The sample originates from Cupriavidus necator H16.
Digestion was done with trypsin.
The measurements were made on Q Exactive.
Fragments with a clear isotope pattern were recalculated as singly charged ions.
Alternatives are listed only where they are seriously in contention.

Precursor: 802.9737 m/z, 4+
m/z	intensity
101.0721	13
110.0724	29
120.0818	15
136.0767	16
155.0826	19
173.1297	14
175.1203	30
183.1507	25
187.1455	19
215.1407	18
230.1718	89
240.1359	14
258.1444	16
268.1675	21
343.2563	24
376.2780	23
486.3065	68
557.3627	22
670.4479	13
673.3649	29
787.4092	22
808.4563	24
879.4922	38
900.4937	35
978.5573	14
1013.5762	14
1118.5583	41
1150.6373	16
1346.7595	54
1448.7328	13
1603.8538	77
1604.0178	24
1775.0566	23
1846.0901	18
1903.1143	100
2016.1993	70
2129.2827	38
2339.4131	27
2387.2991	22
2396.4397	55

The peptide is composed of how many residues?
Residues: 30.

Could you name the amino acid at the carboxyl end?
Residue: arginine (R).

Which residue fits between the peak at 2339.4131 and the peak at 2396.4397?
The step is 57.0266; glycine (G) has residue mass 57.0215 and matches it.

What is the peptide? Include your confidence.
1) ITGGQGVTVGPILLGAAK[+229.1629]PVHILNPQATTR (prob. 99%)

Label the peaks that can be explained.
y16: 1903.1143
intact tag: 230.1718
y17: 2016.1993
y21: 2396.4397
y12: 1346.7595
y18: 2129.2827
y8: 900.4937
y1: 175.1203
y6: 673.3649
immonium H: 110.0724
y20: 2339.4131
y14: 1775.0566
int(GAAK[+229.1629]): 557.3627
y7: 787.4092
int(GPI): 268.1675
a2: 187.1455
int(GP): 155.0826
y15: 1846.0901
b2: 215.1407
int(GVT): 258.1444
y10: 1150.6373
int(GVT-18): 240.1359
y9: 1013.5762
immonium Q: 101.0721

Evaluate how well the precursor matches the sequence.
The mass error is -0.1 ppm, as the calculated m/z is 802.9737.

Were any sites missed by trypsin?
No.

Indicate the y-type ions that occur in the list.
y1, y6, y7, y8, y9, y10, y12, y14, y15, y16, y17, y18, y20 and y21.

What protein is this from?
Malic enzyme (NADP) (maeB, Q0KCX7), residues 727 to 756.